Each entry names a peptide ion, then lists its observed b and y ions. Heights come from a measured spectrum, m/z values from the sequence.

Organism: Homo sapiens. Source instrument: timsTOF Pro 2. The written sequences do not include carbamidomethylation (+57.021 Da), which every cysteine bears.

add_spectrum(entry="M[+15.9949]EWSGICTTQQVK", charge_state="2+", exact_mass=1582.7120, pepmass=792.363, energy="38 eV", mass=np.array([277.085, 463.165, 550.197, 603.346, 607.218, 720.302, 864.424, 880.333, 1034.530, 1121.562, 1436.684]), intensity=np.array([1.000, 0.702, 0.454, 0.587, 0.482, 0.367, 0.427, 0.491, 0.298, 0.615, 0.408]), ion=["b2", "b3", "b4", "y5", "b5", "b6", "y7", "b7", "y9", "y10", "y12"])

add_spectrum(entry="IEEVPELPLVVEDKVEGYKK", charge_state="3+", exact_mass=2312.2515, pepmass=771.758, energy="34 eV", mass=np.array([243.134, 372.177, 471.245, 568.298, 723.404, 808.967, 851.499, 907.477, 922.014, 966.525, 971.548, 1036.070, 1100.591, 1194.636]), intensity=np.array([0.219, 0.429, 0.646, 0.325, 0.024, 0.389, 0.137, 0.053, 1.000, 0.181, 0.228, 0.288, 0.224, 0.166]), ion=["b2", "b3", "b4", "b5", "y6", "y14^2+", "y7", "b8", "y16^2+", "y8", "y17^2+", "y18^2+", "y19^2+", "y10"])

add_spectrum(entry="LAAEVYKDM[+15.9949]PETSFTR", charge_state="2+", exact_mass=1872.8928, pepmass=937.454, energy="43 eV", mass=np.array([385.208, 510.267, 611.315, 647.340, 837.410, 890.462, 1037.497, 1099.472, 1227.567, 1263.593]), intensity=np.array([0.704, 1.000, 0.870, 0.663, 0.473, 0.237, 0.663, 0.515, 0.219, 0.408]), ion=["b4", "y4", "y5", "b6", "y7", "b8", "b9", "y9", "y10", "b11"])

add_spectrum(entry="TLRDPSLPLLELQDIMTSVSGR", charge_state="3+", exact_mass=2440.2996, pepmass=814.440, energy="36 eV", mass=np.array([319.172, 418.241, 440.748, 486.267, 505.273, 547.269, 553.832, 603.811, 606.321, 618.353, 670.352, 674.895, 724.874, 737.361, 738.925, 783.436, 796.438, 850.445, 852.980, 965.472, 969.024, 993.573, 1093.531, 1106.657, 1206.615, 1235.699, 1348.783]), intensity=np.array([0.541, 0.601, 0.265, 0.530, 1.000, 0.478, 0.985, 0.903, 0.295, 0.940, 0.299, 0.720, 0.709, 0.321, 0.347, 0.302, 0.608, 0.321, 0.627, 0.444, 0.709, 0.578, 0.325, 0.601, 0.295, 0.354, 0.377]), ion=["y3", "y4", "b8^2+", "b4", "y5", "y10^2+", "b10^2+", "y11^2+", "y6", "b11^2+", "b6", "b12^2+", "y13^2+", "y7", "b13^2+", "b7", "b14^2+", "y8", "b15^2+", "y9", "b17^2+", "b9", "y10", "b10", "y11", "b11", "b12"])

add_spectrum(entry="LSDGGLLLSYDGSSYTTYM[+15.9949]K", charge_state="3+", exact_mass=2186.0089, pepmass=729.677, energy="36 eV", mass=np.array([316.150, 373.172, 430.193, 455.205, 457.212, 527.232, 543.277, 558.259, 656.361, 659.307, 666.277, 766.335, 769.445, 822.370, 856.477, 909.402, 996.434, 1053.456, 1168.483, 1191.589, 1331.546]), intensity=np.array([0.218, 0.536, 0.436, 0.482, 0.467, 0.430, 1.000, 0.488, 0.891, 0.694, 0.391, 0.458, 0.451, 0.563, 0.082, 0.418, 0.364, 0.070, 0.276, 0.403, 0.167]), ion=["b3", "b4", "b5", "y7^2+", "y3", "y9^2+", "b6", "y4", "b7", "y5", "y11^2+", "y13^2+", "b8", "y6", "b9", "y7", "y8", "y9", "y10", "b12", "y11"])

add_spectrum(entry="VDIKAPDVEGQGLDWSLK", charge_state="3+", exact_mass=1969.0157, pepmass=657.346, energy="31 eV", mass=np.array([347.229, 456.282, 484.258, 527.319, 533.308, 576.798, 648.335, 722.359, 739.398, 761.419, 818.441, 838.467, 935.981, 946.499, 967.509, 1003.521, 1024.531, 1132.563, 1231.632, 1443.711]), intensity=np.array([0.487, 0.462, 0.903, 0.592, 0.542, 0.471, 0.391, 0.281, 0.756, 0.319, 1.000, 0.592, 0.584, 0.382, 0.420, 0.248, 0.424, 0.219, 0.391, 0.471]), ion=["y3", "b4", "b9^2+", "b5", "y4", "b11^2+", "y5", "y13^2+", "b7", "y6", "y7", "b8", "y17^2+", "y8", "b9", "y9", "b10", "y10", "y11", "y13"])

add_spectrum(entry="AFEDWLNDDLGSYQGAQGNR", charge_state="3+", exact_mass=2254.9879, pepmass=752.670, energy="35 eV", mass=np.array([346.183, 348.155, 365.683, 447.215, 463.182, 474.242, 490.731, 519.242, 545.279, 602.300, 649.262, 730.359, 762.346, 876.389, 893.422, 980.454, 1019.448, 1037.476, 1106.443, 1276.548]), intensity=np.array([1.000, 0.259, 0.871, 0.503, 0.408, 0.571, 0.725, 0.595, 0.469, 0.922, 0.316, 0.891, 0.265, 0.364, 0.418, 0.377, 0.391, 0.384, 0.310, 0.303]), ion=["y3", "b3", "y7^2+", "y8^2+", "b4", "y4", "y9^2+", "y10^2+", "y5", "y6", "b5", "y7", "b6", "b7", "y8", "y9", "y18^2+", "y10", "b9", "b11"])

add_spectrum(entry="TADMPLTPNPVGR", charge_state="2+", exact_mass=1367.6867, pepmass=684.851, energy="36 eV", mass=np.array([288.119, 419.159, 428.262, 516.212, 542.305, 639.357, 730.344, 740.405, 853.489, 950.542, 1081.582]), intensity=np.array([1.000, 0.182, 0.320, 0.239, 0.278, 0.852, 0.237, 0.365, 0.212, 0.519, 0.135]), ion=["b3", "b4", "y4", "b5", "y5", "y6", "b7", "y7", "y8", "y9", "y10"])

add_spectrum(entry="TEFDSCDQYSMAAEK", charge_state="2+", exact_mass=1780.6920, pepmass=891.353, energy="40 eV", mass=np.array([378.166, 493.193, 549.270, 580.225, 636.302, 799.365, 855.283, 927.424, 1042.451, 1551.609]), intensity=np.array([0.763, 0.413, 0.881, 0.881, 1.000, 0.675, 0.444, 0.644, 0.600, 0.150]), ion=["b3", "b4", "y5", "b5", "y6", "y7", "b7", "y8", "y9", "y13"])

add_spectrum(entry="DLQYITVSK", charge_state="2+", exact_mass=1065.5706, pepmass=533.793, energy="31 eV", mass=np.array([357.177, 434.261, 520.240, 547.345, 633.324, 710.408, 734.372, 838.467, 920.472]), intensity=np.array([0.141, 1.000, 0.178, 0.157, 0.053, 0.477, 0.107, 0.207, 0.194]), ion=["b3", "y4", "b4", "y5", "b5", "y6", "b6", "y7", "b8"])

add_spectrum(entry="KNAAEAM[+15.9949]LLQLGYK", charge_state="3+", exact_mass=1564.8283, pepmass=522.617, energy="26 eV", mass=np.array([310.176, 314.182, 361.216, 366.671, 367.198, 385.219, 417.758, 480.282, 491.276, 514.262, 526.794, 585.299, 591.315, 600.326, 608.340, 721.424, 732.334, 834.508, 845.419, 981.544]), intensity=np.array([0.245, 0.262, 0.336, 0.273, 0.242, 0.276, 0.363, 0.171, 0.178, 0.141, 0.198, 0.491, 0.129, 0.085, 0.470, 1.000, 0.350, 0.095, 0.288, 0.040]), ion=["y2", "b3", "y6^2+", "b7^2+", "y3", "b4", "y7^2+", "y4", "y8^2+", "b5", "y9^2+", "b6", "y10^2+", "b11^2+", "y5", "y6", "b7", "y7", "b8", "y8"])

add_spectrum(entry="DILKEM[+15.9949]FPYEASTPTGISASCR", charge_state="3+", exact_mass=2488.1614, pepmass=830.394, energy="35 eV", mass=np.array([342.202, 422.182, 426.206, 474.732, 493.219, 495.752, 525.256, 577.284, 580.251, 604.290, 641.805, 677.323, 720.839, 750.343, 750.356, 771.363, 851.404, 893.444, 898.924, 948.457, 955.466, 1049.504, 1207.574, 1282.602, 1440.672]), intensity=np.array([0.430, 0.622, 0.706, 0.724, 0.593, 1.000, 0.622, 0.542, 0.832, 0.556, 0.729, 0.888, 0.841, 0.696, 0.878, 0.645, 0.346, 0.439, 0.150, 0.636, 0.636, 0.117, 0.280, 0.435, 0.472]), ion=["b3", "y3", "y8^2+", "y9^2+", "y4", "b8^2+", "y10^2+", "b9^2+", "y5", "y12^2+", "b10^2+", "b11^2+", "b12^2+", "y14^2+", "y7", "b13^2+", "y8", "b7", "b16^2+", "y9", "b17^2+", "y10", "y12", "b10", "b12"])

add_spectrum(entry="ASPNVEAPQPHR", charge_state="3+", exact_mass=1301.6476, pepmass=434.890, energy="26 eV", mass=np.array([312.178, 409.231, 524.270, 537.289, 598.283, 634.342, 705.379, 834.422]), intensity=np.array([0.387, 0.760, 0.902, 0.726, 0.500, 0.593, 1.000, 0.515]), ion=["y2", "y3", "y9^2+", "y4", "b6", "y5", "y6", "y7"])

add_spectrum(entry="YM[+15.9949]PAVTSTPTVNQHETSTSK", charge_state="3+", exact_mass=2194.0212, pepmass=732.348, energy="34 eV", mass=np.array([311.106, 335.193, 479.196, 523.272, 578.264, 652.315, 664.826, 679.312, 758.866, 789.374, 809.389, 836.885, 858.924, 867.392, 894.442, 917.432, 942.969, 1031.475, 1130.544, 1328.644, 1429.692]), intensity=np.array([0.712, 0.037, 0.469, 0.284, 0.472, 0.373, 0.513, 0.277, 1.000, 0.336, 0.487, 0.078, 0.609, 0.483, 0.465, 0.144, 0.834, 0.347, 0.232, 0.439, 0.358]), ion=["b2", "y3", "b4", "y5", "b5", "y6", "y12^2+", "b6", "y14^2+", "y7", "y15^2+", "b15^2+", "y16^2+", "b8", "y17^2+", "y8", "y18^2+", "y9", "y10", "y12", "y13"])